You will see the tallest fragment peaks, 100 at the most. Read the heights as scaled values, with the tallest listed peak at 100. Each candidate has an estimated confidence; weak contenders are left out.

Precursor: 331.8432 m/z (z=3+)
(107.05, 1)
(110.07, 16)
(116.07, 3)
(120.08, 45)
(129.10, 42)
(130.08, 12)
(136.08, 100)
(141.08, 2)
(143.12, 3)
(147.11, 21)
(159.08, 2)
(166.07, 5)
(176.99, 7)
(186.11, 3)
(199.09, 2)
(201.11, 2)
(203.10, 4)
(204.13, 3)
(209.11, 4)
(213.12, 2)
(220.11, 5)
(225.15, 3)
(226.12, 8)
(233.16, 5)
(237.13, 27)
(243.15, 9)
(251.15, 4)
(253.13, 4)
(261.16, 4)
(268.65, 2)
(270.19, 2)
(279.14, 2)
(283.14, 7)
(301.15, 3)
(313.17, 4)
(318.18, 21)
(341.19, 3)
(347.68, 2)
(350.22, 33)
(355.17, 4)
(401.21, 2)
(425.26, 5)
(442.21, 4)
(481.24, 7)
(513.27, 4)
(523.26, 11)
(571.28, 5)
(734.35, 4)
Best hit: VHLYYGNK
Certainty: high
Precursor error: -0.2 ppm | Intensity explained: 56% | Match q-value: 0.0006 | Order not fixed by the main ion series: V1-H2, N7-K8
Fragment matches: 110.07 immonium H, 129.10 y_1-H2O, 136.08 immonium Y, 237.13 b_2, 243.15 y_2-H2O, 251.15 internal HL, 261.16 y_2, 301.15 y_3-NH3, 318.18 y_3, 350.22 b_3, 481.24 y_4

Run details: Proteins were digested with trypsin.